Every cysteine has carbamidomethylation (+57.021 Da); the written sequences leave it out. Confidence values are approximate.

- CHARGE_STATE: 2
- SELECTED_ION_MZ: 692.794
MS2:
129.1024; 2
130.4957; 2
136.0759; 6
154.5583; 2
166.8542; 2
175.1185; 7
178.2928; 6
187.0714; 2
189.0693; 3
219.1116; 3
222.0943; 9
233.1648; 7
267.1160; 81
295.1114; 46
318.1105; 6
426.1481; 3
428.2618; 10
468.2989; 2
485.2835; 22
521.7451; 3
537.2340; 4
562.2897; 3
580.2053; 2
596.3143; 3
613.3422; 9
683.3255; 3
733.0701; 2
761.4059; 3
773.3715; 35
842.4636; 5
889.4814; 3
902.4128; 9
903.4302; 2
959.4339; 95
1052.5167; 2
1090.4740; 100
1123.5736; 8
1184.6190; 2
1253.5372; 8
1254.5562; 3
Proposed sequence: MYMGECQGPGVR
Reliability: almost certain
Modified residues: only the fixed ones; Theoretical neutral mass: 1383.5734 Da; Share of listed intensity explained: 85%; Cleavages seen: 9 of 11; Source protein: Rab3 GTPase-activating protein catalytic subunit (Rab3gap1, Q80UJ7); Taxon: Mus musculus; Precursor neutral mass: 1383.573 Da
Marked peaks: {"imm(Y)": 136.0759, "y1": 175.1185, "internal GE": 187.0714, "internal MG": 189.0693, "a2": 267.1160, "b2": 295.1114, "internal MGE": 318.1105, "b3": 426.1481, "y4": 428.2618, "y5": 485.2835, "y6-NH3": 596.3143, "y6": 613.3422, "y7": 773.3715, "y8": 902.4128, "y9": 959.4339, "y10": 1090.4740, "y11": 1253.5372}

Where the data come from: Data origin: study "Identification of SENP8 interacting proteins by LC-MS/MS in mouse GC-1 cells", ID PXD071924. Organism(s): Mus musculus. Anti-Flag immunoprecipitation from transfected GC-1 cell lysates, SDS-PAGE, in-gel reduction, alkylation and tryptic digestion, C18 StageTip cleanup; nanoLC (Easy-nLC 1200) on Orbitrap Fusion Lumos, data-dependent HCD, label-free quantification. Experimental condition: strain: GC-1 spermatogonial cell line; material: cell lysate; genotype: Flag-SENP8 overexpression; extract: anti-Flag immunoprecipitation, in-gel digest. The peptides result from digestion with trypsin. Mass spectrometer: Orbitrap Fusion Lumos. Where isotope peaks gave a fragment's charge, it was converted to its singly charged m/z.